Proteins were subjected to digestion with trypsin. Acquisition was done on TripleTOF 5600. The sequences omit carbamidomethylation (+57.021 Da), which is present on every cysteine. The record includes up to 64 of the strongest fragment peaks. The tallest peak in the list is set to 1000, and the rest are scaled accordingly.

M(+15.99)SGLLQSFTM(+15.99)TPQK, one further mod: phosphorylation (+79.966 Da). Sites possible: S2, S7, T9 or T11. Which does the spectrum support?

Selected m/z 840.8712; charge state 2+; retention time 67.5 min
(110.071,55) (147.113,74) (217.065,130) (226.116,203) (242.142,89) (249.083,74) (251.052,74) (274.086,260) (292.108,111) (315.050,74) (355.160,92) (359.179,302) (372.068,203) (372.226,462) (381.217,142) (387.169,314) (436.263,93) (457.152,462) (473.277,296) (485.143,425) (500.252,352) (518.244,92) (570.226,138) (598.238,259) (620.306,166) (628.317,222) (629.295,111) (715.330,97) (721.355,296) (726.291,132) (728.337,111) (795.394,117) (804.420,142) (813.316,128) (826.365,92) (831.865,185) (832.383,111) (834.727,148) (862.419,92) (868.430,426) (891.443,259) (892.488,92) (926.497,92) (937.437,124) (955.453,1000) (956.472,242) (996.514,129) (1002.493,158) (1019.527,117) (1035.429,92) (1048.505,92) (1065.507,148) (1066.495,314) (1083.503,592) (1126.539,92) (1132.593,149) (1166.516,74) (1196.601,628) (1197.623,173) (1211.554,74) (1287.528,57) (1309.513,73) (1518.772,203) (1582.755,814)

The modification must be on S2, not on S7, to fit y8 at 955.453, y9 at 1083.503 and y10 at 1196.601. y8 at 955.453, y9 at 1083.503 and y10 at 1196.601 can be matched with the modification on S2, but not with it on T9. The signal assigned to y8 at 955.453, y9 at 1083.503 and y10 at 1196.601 is compatible with S2 and not with T11. Modification site S2, peptide M(+15.99)S(+79.97)GLLQSFTM(+15.99)TPQK.

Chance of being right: 99%
Peak labels: 147.11 y1, 372.23 y3, 473.28 y4, 620.31 y5, 721.36 y6, 868.43 y7, 955.45 y8, 1083.50 y9, 1196.60 y10, 372.07 b3, 485.14 b4, 598.24 b5, 726.29 b6, 813.32 b7, 1309.51 b11, 804.42 y7-CH4SO, 937.44 y8-H2O, 1065.51 y9-H2O, 1066.50 y9-NH3, 1132.59 y10-CH4SO, 217.07 b2-H3PO4, 274.09 b3-H3PO4, 387.17 b4-H3PO4, 500.25 b5-H3PO4, 628.32 b6-H3PO4, 715.33 b7-H3PO4, 862.42 b8-H3PO4, 1211.55 b11-H3PO4, 457.15 a4, 831.87 parent-H2O^2+